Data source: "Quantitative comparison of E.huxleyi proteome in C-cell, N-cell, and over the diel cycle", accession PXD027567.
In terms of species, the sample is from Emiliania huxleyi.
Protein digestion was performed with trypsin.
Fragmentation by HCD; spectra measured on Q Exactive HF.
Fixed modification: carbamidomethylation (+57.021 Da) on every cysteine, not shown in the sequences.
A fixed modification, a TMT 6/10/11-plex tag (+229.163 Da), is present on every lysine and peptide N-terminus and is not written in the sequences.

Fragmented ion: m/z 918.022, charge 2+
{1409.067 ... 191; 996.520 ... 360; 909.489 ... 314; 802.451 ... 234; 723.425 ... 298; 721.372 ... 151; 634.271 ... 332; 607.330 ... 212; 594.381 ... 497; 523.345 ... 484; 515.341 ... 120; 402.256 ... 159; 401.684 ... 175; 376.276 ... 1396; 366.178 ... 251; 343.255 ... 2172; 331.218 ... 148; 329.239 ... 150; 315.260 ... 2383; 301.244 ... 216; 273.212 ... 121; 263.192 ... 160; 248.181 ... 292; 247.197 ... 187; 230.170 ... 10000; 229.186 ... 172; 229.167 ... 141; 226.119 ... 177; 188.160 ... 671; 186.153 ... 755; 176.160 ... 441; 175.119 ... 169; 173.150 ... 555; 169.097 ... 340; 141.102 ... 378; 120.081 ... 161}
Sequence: LPAGGTLSGEEAFK [99%]
Elemental formula: C77[13C]8H137N17[15N]2O25 | Calculated monoisotopic mass: 1834.0242 Da | Matched intensity: 73% | Bond coverage: 7 of 13 | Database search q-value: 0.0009
Matched peaks: 376.276 y1, 523.345 y2, 594.381 y3, 723.425 y4, 909.489 y6, 996.520 y7, 343.255 b1, 315.260 a1, 226.119 int(PAG), 120.081 immonium F, 230.170 tag ion